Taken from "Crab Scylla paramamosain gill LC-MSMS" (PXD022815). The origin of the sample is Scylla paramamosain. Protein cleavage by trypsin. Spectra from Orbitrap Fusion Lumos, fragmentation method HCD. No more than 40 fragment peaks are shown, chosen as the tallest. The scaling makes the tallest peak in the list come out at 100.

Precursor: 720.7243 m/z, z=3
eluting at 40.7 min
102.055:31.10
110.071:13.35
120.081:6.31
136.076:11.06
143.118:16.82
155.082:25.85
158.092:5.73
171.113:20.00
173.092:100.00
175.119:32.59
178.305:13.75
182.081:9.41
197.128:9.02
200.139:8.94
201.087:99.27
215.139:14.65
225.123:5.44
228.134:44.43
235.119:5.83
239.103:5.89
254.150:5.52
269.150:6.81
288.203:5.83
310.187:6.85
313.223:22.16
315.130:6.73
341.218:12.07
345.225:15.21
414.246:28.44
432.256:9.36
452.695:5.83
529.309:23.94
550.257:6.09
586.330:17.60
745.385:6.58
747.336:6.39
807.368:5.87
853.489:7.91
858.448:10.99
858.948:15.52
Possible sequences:
#1 TVMIGGKAAPGYHMAKMIIK[Carbamyl]: 30%
#2 GLGEDISDTSTLSVRNILLR as its M+1 isotope: 5%
#3 anything else: 65%
Neutral mass: 2159.151 Da
Matched peaks (first sequence):
102.055:31.10 <?>
110.071:13.35 <immonium H>
120.081:6.31 <?>
136.076:11.06 <immonium Y>
143.118:16.82 <?>
155.082:25.85 <?>
158.092:5.73 <?>
171.113:20.00 <?>
173.092:100.00 <y1-NH3>
175.119:32.59 <?>
178.305:13.75 <?>
182.081:9.41 <?>
197.128:9.02 <?>
200.139:8.94 <?>
201.087:99.27 <?>
215.139:14.65 <?>
225.123:5.44 <?>
228.134:44.43 <?>
235.119:5.83 <?>
239.103:5.89 <?>
254.150:5.52 <?>
269.150:6.81 <?>
288.203:5.83 <?>
310.187:6.85 <?>
313.223:22.16 <?>
315.130:6.73 <?>
341.218:12.07 <?>
345.225:15.21 <?>
414.246:28.44 <?>
432.256:9.36 <?>
452.695:5.83 <?>
529.309:23.94 <?>
550.257:6.09 <?>
586.330:17.60 <?>
745.385:6.58 <?>
747.336:6.39 <?>
807.368:5.87 <?>
853.489:7.91 <?>
858.448:10.99 <y16 2+>
858.948:15.52 <y16 2+ M+1>